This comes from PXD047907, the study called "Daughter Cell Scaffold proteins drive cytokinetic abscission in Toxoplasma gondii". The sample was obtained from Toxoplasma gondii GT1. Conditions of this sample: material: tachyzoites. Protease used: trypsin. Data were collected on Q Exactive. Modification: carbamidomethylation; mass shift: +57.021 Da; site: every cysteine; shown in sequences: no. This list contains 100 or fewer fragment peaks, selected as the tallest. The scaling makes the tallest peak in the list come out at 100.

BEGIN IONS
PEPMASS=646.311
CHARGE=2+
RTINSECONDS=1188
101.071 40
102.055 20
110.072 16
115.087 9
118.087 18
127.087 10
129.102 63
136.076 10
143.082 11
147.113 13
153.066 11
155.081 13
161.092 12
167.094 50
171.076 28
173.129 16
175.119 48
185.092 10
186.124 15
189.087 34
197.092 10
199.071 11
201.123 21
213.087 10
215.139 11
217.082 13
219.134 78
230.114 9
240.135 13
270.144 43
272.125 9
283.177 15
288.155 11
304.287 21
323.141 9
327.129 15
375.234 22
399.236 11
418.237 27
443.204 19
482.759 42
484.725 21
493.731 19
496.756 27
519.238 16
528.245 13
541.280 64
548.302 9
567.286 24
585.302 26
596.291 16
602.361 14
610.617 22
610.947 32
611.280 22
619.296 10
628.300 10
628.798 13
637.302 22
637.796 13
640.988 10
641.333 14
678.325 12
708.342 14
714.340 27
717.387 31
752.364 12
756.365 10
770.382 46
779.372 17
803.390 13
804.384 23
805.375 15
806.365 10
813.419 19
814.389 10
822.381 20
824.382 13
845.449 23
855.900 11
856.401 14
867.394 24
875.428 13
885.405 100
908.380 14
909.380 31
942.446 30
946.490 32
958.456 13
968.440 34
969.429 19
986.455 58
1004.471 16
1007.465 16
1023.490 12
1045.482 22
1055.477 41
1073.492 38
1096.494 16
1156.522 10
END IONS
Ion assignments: {"885.405": "b8", "219.134": "y2", "986.455": "b9", "770.382": "b7", "1055.477": "b10-H2O", "101.071": "imm. Q", "1073.492": "b10", "968.440": "b9-H2O", "585.302": "b5", "567.286": "b5-H2O", "867.394": "b8-H2O", "637.302": "prec-H2O++", "201.123": "y2-H2O", "484.725": "b9-H2O++", "102.055": "a1", "969.429": "b9-NH3", "493.731": "b9++", "443.204": "b8++", "118.087": "y1", "528.245": "b10-H2O++", "637.796": "prec-NH3++", "958.456": "a9", "752.364": "b7-H2O", "399.236": "b3", "288.155": "y3-H2O", "215.139": "a2", "1156.522": "b11-H2O"}
Top hit: ELRGEGQDTSTV
How sure: near certain, 99%
Modifications: none; Molecular formula: C51H86N16O23; Calculated mass: 1290.6052 Da; Bonds covered: 7 of 11; Protein: Uroporphyrinogen decarboxylase (TGGT1_289940, S7UQ73); Precursor neutral mass: 1290.607 Da; Order not fixed by the main ion series: E1-R3, G4-E5, G6-Q7